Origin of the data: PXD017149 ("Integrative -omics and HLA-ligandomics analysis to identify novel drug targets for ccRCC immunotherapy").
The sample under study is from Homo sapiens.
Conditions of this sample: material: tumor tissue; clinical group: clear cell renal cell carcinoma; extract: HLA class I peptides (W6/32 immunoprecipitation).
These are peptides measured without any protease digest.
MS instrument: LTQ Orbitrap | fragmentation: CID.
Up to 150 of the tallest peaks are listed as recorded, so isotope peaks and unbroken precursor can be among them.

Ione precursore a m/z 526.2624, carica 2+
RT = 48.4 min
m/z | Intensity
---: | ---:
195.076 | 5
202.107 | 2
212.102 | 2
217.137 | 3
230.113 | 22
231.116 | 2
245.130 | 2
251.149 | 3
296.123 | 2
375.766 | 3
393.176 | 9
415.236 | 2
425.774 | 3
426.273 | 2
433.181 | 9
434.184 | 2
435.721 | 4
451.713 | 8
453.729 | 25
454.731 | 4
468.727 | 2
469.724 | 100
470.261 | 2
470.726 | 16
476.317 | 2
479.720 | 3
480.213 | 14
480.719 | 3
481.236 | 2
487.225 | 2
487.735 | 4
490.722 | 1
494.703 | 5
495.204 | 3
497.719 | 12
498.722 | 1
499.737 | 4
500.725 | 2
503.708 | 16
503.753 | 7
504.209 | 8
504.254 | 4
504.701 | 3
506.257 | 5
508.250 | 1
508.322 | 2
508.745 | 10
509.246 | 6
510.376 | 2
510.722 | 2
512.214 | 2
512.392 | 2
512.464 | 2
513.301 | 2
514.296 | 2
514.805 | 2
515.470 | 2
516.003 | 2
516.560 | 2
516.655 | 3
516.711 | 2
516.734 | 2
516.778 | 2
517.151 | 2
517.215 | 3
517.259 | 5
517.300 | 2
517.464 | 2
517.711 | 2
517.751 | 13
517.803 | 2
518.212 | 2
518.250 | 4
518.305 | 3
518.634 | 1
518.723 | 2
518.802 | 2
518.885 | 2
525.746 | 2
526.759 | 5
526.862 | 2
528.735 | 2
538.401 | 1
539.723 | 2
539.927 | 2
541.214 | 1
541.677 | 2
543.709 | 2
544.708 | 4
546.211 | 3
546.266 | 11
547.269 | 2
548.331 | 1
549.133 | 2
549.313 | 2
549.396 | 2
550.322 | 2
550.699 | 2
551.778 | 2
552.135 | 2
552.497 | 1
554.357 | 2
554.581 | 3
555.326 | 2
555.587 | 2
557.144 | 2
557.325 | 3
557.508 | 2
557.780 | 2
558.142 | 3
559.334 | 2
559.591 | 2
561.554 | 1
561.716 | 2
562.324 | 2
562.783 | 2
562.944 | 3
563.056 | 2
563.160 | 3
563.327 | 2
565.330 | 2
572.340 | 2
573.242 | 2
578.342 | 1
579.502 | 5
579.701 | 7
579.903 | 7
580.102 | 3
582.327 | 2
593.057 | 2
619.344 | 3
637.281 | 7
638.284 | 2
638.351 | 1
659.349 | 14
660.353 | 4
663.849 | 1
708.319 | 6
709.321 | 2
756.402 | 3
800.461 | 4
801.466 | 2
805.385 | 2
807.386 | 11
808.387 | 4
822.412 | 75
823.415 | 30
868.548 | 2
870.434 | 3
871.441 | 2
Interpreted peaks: 296.123 is y2, 433.181 is y3, 546.266 is y4, 659.349 is y5, 822.412 is y6, 230.113 is b2, 393.176 is b3, 506.257 is b4, 619.344 is b5, 756.402 is b6, 805.385 is y6-NH3, 212.102 is b2-H2O, 517.259 is prec-H2O++, 517.751 is prec-NH3++, 231.116 is b2 iso1, 434.184 is y3 iso1, 518.250 is prec-NH3++ iso1, 547.269 is y4 iso1, 660.353 is y5 iso1, 823.415 is y6 iso1
Best hit: TQYIIHNY
Confidence: high
Modifications: none
Chemical formula: C49H70N12O14
Calculated mass: 1050.5134 Da
Precursor mass error: -3.0 ppm
Species: Homo sapiens
Observed mass: 1050.510 Da